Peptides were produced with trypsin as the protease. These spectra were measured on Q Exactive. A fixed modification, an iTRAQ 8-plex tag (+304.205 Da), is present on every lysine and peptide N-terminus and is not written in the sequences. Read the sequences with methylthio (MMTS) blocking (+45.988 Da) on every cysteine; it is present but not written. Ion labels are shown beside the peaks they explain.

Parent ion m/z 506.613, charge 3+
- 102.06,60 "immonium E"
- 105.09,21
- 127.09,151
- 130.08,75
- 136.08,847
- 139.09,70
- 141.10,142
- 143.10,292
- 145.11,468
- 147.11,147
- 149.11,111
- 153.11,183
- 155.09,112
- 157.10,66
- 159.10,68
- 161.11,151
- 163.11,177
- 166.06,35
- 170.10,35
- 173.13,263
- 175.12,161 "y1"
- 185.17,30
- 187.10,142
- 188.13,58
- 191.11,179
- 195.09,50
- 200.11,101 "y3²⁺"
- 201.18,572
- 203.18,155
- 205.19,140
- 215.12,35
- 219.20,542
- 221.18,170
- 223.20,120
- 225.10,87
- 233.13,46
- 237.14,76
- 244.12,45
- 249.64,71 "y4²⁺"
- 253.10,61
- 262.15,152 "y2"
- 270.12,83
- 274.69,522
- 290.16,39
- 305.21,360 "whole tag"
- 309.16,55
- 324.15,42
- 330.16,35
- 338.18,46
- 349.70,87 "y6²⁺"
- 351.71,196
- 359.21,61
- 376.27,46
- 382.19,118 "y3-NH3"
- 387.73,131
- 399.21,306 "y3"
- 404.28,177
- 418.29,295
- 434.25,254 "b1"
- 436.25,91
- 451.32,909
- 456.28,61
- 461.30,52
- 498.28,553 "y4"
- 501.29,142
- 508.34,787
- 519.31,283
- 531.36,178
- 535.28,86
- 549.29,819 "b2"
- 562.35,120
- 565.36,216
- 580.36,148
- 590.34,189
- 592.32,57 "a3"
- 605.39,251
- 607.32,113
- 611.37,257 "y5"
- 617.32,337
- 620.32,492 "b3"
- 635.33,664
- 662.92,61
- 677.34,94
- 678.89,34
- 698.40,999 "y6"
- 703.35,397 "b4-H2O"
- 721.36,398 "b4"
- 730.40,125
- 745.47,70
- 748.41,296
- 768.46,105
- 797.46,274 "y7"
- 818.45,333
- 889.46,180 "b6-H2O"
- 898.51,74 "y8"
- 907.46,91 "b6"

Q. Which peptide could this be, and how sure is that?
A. EDATVSIVHSR
Est. probability: 99%

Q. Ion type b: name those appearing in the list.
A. b1, b2, b3, b4 and b6.